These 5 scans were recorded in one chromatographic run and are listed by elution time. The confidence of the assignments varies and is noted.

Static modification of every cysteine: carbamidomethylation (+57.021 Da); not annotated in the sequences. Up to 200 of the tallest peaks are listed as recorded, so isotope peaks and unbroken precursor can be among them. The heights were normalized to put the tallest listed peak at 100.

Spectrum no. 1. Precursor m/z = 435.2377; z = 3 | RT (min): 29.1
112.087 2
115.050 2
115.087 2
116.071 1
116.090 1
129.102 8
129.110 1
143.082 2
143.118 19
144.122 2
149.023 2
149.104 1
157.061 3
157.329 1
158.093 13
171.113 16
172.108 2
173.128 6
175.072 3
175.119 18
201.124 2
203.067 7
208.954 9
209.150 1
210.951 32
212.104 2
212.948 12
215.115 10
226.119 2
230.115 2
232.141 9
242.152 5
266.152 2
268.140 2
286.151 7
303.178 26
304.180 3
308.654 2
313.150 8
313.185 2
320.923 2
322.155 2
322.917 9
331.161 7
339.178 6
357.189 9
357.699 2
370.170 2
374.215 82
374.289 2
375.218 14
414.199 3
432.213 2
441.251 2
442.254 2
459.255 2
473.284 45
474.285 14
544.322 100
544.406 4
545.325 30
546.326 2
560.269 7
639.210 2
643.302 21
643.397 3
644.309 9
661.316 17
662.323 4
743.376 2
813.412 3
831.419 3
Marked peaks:
imm. R-NH3 112.087
internal AA-CO 115.087
internal AA 143.082
internal VA-CO 143.118
internal VA-CO isotope 144.122
y1-NH3 158.093
internal VA 171.113
internal TV-CO 173.128
a2 175.072
y1 175.119
internal TV 201.124
b2 203.067
internal TQ-H2O 212.104
y2-NH3 215.115
internal TQ 230.115
y2 232.141
internal AVA 242.152
y3-NH3 286.151
y3 303.178
y3 isotope 304.180
b3-H2O 313.150
internal AVAA 313.185
b6-H2O²⁺ 322.155
b3 331.161
y4-NH3 357.189
y4 374.215
y4 isotope 375.218
b4-H2O 414.199
b4 432.213
internal KTQT 459.255
y5 473.284
y5 isotope 474.285
y6 544.322
y6 isotope 545.325
y6 2nd isotope 546.326
b5 560.269
b6-H2O 643.302
b6-H2O isotope 644.309
b6 661.316
b6 isotope 662.323
b8-H2O 813.412
b8 831.419
Assignment: SN(+0.98)KTQTVAVAAGR
Match probability: 99%

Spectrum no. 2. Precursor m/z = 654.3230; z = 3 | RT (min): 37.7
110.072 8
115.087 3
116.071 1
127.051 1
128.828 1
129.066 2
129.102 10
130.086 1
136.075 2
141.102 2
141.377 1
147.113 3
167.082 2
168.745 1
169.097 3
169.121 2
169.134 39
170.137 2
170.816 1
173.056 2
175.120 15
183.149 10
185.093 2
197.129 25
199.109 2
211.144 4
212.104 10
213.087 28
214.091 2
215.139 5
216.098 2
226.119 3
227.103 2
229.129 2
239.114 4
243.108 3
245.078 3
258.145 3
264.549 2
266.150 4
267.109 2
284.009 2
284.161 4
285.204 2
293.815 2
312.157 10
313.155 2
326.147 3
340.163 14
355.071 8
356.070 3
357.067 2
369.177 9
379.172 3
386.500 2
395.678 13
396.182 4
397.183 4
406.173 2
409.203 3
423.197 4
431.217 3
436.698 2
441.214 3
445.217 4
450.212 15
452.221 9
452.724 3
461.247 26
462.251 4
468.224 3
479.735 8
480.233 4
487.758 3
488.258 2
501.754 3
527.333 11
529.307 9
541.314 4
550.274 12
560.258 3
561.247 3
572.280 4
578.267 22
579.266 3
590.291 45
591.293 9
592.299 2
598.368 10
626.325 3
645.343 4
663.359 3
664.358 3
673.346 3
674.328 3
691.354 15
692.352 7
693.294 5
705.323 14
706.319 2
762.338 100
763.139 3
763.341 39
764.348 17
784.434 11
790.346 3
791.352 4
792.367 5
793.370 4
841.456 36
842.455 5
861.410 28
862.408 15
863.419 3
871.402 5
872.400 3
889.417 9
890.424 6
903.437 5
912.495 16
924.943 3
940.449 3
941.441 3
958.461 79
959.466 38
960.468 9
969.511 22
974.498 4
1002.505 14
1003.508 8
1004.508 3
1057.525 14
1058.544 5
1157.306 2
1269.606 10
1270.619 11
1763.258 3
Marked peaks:
imm. H 110.072
internal VP-CO 169.134
internal VP-CO isotope 170.137
internal GD 173.056
y1 175.120
a2 183.149
internal PD-CO 185.093
internal VP 197.129
b2 211.144
internal PN 212.104
internal PD 213.087
internal PD isotope 214.091
internal SQ 216.098
y2-NH3 229.129
internal TH 239.114
internal NQ 243.108
internal DE 245.078
internal PDV 312.157
internal PNQ 340.163
internal PVGD 369.177
b8²⁺ 452.221
b8²⁺ isotope 452.724
y4 461.247
y4 isotope 462.251
y9²⁺ 479.735
y9²⁺ isotope 480.233
b9²⁺ 501.754
y5-H2O 572.280
y11-NH3²⁺ 578.267
y5 590.291
y5 isotope 591.293
y5 2nd isotope 592.299
a6 663.359
a6 isotope 664.358
b6-H2O 673.346
b6-NH3 674.328
b6 691.354
b6 isotope 692.352
y6 705.323
y7 762.338
y7 isotope 763.341
y7 2nd isotope 764.348
y8 861.410
y8 isotope 862.408
b8 903.437
y9-H2O 940.449
y9-NH3 941.441
y9 958.461
y9 isotope 959.466
y9 2nd isotope 960.468
b9 1002.505
b9 isotope 1003.508
b9 2nd isotope 1004.508
y10 1057.525
y12 1269.606
y12 isotope 1270.619
Assignment: LPNQTHPDVPVGDESQAR with an M+1 precursor
Match probability: 90%

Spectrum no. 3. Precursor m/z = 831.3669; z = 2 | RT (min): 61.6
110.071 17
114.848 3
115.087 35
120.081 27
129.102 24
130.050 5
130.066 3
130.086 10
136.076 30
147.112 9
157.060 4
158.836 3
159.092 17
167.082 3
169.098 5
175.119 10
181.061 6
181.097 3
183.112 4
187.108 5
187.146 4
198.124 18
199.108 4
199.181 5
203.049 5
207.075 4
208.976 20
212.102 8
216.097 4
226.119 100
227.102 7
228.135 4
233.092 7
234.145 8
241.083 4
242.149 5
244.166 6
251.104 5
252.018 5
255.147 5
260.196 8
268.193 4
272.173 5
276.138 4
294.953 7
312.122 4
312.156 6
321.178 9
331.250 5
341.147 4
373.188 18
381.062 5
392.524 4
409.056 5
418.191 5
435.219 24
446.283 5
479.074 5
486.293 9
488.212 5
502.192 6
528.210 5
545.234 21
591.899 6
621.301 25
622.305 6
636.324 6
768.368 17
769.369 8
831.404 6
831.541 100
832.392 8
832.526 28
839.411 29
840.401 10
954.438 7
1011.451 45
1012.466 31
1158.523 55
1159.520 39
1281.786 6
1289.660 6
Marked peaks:
imm. F 120.081
y1-H2O 129.102
y1-NH3 130.086
imm. Y 136.076
y1 147.112
imm. W 159.092
y2 234.145
a2 251.104
y3 321.178
internal N(+0.98)PQ 341.147
internal PQF 373.188
y4-NH3 418.191
y4 435.219
internal N(+0.98)PQF 488.212
internal PQFGD 545.234
y5 621.301
y5 isotope 622.305
y6 768.368
y6 isotope 769.369
y7 839.411
y8 954.438
y9 1011.451
y10 1158.523
y10 isotope 1159.520
Assignment: YN(+0.98)PQFGDAFWNSSK
Match probability: 75%
Alternative assignments: YDPQFGDAFWNSSK (prob. 20%)

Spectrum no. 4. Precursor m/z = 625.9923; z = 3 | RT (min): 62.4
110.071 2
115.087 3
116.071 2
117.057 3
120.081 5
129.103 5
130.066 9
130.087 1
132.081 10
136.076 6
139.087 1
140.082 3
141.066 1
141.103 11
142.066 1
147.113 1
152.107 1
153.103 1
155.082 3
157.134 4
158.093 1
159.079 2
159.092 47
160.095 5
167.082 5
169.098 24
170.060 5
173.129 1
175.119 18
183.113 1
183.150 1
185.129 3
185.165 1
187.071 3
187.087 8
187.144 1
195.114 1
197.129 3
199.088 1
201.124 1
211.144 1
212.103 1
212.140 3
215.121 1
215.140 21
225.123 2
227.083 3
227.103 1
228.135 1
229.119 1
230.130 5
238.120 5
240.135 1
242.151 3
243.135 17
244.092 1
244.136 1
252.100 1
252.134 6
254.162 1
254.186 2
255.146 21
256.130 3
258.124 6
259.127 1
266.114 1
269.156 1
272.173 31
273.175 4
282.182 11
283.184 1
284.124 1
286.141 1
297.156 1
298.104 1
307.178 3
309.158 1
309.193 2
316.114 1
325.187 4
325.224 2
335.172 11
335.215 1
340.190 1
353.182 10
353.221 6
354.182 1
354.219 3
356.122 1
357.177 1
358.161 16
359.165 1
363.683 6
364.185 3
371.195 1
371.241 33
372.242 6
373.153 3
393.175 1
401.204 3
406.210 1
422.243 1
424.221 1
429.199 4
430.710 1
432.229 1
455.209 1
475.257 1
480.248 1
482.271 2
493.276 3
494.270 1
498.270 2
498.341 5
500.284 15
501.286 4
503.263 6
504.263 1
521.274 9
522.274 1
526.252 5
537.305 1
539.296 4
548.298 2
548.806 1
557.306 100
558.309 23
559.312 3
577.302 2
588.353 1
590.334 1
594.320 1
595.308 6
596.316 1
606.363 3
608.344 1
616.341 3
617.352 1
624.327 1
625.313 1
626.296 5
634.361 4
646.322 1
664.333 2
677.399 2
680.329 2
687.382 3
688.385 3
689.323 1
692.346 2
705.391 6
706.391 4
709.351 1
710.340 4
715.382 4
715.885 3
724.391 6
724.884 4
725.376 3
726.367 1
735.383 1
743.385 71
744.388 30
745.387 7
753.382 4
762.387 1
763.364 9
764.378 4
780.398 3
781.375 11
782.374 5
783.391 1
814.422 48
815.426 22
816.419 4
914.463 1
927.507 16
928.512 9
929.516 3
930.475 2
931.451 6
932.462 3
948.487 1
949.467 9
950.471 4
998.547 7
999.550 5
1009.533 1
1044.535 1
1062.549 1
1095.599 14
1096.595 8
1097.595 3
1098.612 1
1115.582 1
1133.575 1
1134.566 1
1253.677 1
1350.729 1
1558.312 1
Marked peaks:
internal AP-CO 141.103
internal PG 155.082
internal AI-CO 157.134
y1-NH3 158.093
imm. W 159.092
imm. W isotope 160.095
internal AP 169.098
y1 175.119
internal AI 185.129
internal DA 187.071
internal PP 195.114
internal VP 197.129
internal EV-CO 201.124
a2 215.140
b2-H2O 225.123
internal EV 229.119
internal AW-CO 230.130
internal PGT-H2O 238.120
b2 243.135
b2 isotope 244.136
internal PPG 252.134
y2-H2O 254.162
y2-NH3 255.146
internal PGT 256.130
internal AW 258.124
internal AW isotope 259.127
y2 272.173
y2 isotope 273.175
internal PAI 282.182
internal PAI isotope 283.184
internal DAP 284.124
internal GEV 286.141
internal Q(+0.98)DA 316.114
internal PPGT 353.182
internal PAIA 353.221
internal PPGT isotope 354.182
b3 358.161
b3 isotope 359.165
y6-NH3²⁺ 363.683
y6-NH3²⁺ isotope 364.185
y3 371.241
y3 isotope 372.242
internal WGE 373.153
a4 401.204
internal PGTPA 424.221
b4 429.199
y4-H2O 482.271
y4 500.284
y4 isotope 501.286
internal PPGTPA 521.274
internal PPGTPA isotope 522.274
b5 526.252
internal PGTPAI 537.305
y5-H2O 539.296
y10²⁺ 548.298
y5 557.306
y5 isotope 558.309
y5 2nd isotope 559.312
internal PAIAWG 596.316
b7 680.329
y14-H2O²⁺ 715.382
y14-H2O²⁺ isotope 715.885
y14²⁺ 724.391
y6-H2O 725.376
y6 743.385
y6 isotope 744.388
y6 2nd isotope 745.387
a8 753.382
b8-H2O 763.364
b8 781.375
b8 isotope 782.374
y7 814.422
y7 isotope 815.426
y8 927.507
y8 isotope 928.512
y8 2nd isotope 929.516
b10-H2O 931.451
b10-H2O isotope 932.462
b10 949.467
b10 isotope 950.471
y9 998.547
y9 isotope 999.550
b11-H2O 1044.535
b11 1062.549
y10 1095.599
y10 isotope 1096.595
y10 2nd isotope 1097.595
b12-H2O 1115.582
y12 1253.677
y13 1350.729
Assignment: LQ(+0.98)DAPPGTPAIAWGEVPR
Match probability: 99%

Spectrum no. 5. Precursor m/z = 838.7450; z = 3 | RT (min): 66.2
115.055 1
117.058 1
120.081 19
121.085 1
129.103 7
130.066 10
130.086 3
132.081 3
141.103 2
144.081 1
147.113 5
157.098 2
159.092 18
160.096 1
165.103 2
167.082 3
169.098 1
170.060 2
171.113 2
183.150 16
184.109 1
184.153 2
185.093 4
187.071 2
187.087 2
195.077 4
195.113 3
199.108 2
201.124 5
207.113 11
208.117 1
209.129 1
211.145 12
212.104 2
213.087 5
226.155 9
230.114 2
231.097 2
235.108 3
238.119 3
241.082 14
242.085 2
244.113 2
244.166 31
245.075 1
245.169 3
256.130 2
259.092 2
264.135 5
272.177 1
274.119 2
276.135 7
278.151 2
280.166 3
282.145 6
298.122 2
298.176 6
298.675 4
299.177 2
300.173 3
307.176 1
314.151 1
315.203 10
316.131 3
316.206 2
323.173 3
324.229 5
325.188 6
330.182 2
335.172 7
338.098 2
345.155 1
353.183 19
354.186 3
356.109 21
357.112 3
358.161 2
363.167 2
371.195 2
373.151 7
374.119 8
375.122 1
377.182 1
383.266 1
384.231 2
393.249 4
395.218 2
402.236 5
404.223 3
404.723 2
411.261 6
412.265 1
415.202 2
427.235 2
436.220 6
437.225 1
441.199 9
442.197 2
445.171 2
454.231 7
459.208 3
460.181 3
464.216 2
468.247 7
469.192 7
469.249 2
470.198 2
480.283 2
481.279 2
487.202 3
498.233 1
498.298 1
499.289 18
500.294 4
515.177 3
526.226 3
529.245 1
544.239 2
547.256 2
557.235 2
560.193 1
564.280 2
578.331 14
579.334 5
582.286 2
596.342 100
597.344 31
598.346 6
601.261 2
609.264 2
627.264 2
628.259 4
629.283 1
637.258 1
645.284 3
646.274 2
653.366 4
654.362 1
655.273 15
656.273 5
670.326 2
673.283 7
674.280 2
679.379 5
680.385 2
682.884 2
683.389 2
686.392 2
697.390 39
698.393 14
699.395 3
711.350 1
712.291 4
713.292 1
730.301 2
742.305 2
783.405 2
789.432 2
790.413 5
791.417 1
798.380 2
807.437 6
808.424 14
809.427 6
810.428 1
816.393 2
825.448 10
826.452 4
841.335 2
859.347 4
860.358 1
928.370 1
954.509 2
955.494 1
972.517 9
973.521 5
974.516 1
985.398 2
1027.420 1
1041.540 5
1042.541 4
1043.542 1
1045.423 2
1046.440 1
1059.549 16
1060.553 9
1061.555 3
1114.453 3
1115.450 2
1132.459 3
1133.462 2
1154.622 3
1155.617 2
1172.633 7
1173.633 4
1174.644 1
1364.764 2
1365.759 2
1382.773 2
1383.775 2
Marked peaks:
imm. F 120.081
imm. F isotope 121.085
y1-H2O 129.103
y1-NH3 130.086
internal AP-CO 141.103
y1 147.113
internal SP-CO 157.098
imm. W 159.092
imm. W isotope 160.096
internal SP-H2O 167.082
internal AP 169.098
internal TP-CO 171.113
internal PI-CO 183.150
internal PI-CO isotope 184.153
internal SP 185.093
internal GE 187.071
internal PP 195.113
internal TP 199.108
internal LS 201.124
internal SF-CO 207.113
internal SF-CO isotope 208.117
internal PI 211.145
internal QT-H2O 212.104
y2-H2O 226.155
internal QT 230.114
a2 231.097
internal SF 235.108
internal PSA-H2O 238.119
b2-H2O 241.082
b2-H2O isotope 242.085
y2 244.166
internal ED 245.075
y2 isotope 245.169
internal PSA 256.130
b2 259.092
internal PPS-H2O 264.135
internal LW-CO 272.177
internal WS 274.119
internal FQ 276.135
internal PPS 282.145
y3-NH3 298.176
y3-NH3 isotope 299.177
internal LW 300.173
y3 315.203
internal EW 316.131
y3 isotope 316.206
internal PIL 324.229
internal SFQ-H2O 345.155
internal PPSA 353.183
internal PPSA isotope 354.186
b3-H2O 356.109
b3-H2O isotope 357.112
internal EDL 358.161
internal SFQ 363.167
internal WGE 373.151
b3 374.119
b3 isotope 375.122
internal FQT 377.182
y4 402.236
y8-H2O²⁺ 404.223
y8-H2O²⁺ isotope 404.723
internal SPIL 411.261
internal SPIL isotope 412.265
internal DLW 415.202
a4 459.208
internal GEWS 460.181
internal SFQT 464.216
b4-H2O 469.192
b4-H2O isotope 470.198
y5-H2O 481.279
b4 487.202
y5 499.289
y5 isotope 500.294
internal EDLW 544.239
y6-H2O 578.331
y6-H2O isotope 579.334
y6 596.342
y6 isotope 597.344
y6 2nd isotope 598.346
b5-H2O 655.273
b5-H2O isotope 656.273
b5 673.283
y7-H2O 679.379
y7-H2O isotope 680.385
y13-H2O²⁺ 682.884
y13-H2O²⁺ isotope 683.389
internal PILSFQ 686.392
y7 697.390
y7 isotope 698.393
y7 2nd isotope 699.395
b6-H2O 712.291
b6-H2O isotope 713.292
b6 730.301
y8-H2O 807.437
y8-NH3 808.424
y8-NH3 isotope 809.427
y8-NH3 2nd isotope 810.428
y8 825.448
y8 isotope 826.452
b7-H2O 841.335
b7 859.347
y9-H2O 954.509
y9-NH3 955.494
y9 972.517
y9 isotope 973.521
y9 2nd isotope 974.516
b8-H2O 1027.420
y10-H2O 1041.540
y10-H2O isotope 1042.541
y10-H2O 2nd isotope 1043.542
b8 1045.423
y10 1059.549
y10 isotope 1060.553
y10 2nd isotope 1061.555
b9-H2O 1114.453
b9-H2O isotope 1115.450
b9 1132.459
b9 isotope 1133.462
y11-H2O 1154.622
y11-H2O isotope 1155.617
y11 1172.633
y11 isotope 1173.633
y11 2nd isotope 1174.644
y13-H2O 1364.764
y13-H2O isotope 1365.759
y13 1382.773
y13 isotope 1383.775
Assignment: EEDLWGEWSPILSFQTPPSAPK
Match probability: 99%

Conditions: Sample from Homo sapiens. The digesting enzyme was trypsin. For these spectra the fragmentation method was HCD.